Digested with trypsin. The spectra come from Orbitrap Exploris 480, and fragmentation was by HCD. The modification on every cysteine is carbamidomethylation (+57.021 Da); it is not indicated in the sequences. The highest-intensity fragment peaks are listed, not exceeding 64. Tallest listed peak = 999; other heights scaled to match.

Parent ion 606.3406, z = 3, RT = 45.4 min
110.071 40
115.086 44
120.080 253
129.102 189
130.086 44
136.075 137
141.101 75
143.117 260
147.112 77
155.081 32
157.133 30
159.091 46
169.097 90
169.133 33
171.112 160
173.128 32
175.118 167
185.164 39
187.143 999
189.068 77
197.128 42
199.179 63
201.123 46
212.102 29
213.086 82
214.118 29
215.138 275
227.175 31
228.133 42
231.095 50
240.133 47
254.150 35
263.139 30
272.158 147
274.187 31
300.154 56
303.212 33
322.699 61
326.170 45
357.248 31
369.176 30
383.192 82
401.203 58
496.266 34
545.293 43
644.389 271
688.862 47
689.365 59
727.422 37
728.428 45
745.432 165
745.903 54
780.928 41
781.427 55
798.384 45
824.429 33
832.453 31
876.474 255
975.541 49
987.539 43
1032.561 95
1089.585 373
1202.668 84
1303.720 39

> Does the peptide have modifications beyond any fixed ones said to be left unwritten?
No reportable modification.

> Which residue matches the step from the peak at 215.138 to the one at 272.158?
gap=57.020; residue=glycine (G); residue mass=57.021

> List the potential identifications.
* TLGIETLGGVMTPMIKR (prob. 0.99)

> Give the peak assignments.
143.117 is int LG-CO, 171.112 is int LG, 175.118 is y1, 187.143 is a2, 197.128 is b2-H2O, 213.086 is int ET-H2O, 214.118 is int GGV, 215.138 is b2, 228.133 is int LGG, 231.095 is int ET, 254.150 is b3-H2O, 272.158 is b3, 300.154 is int GIE, 303.212 is y2, 322.699 is y5²⁺, 401.203 is int GIET, 545.293 is y10²⁺, 644.389 is y5, 727.422 is y6-H2O, 745.432 is y6, 876.474 is y7, 975.541 is y8, 1032.561 is y9, 1089.585 is y10, 1202.668 is y11, 1303.720 is y12

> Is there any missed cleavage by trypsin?
missed=1; after K16.

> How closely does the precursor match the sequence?
With a calculated m/z of 606.3390, the error comes to +2.7 ppm.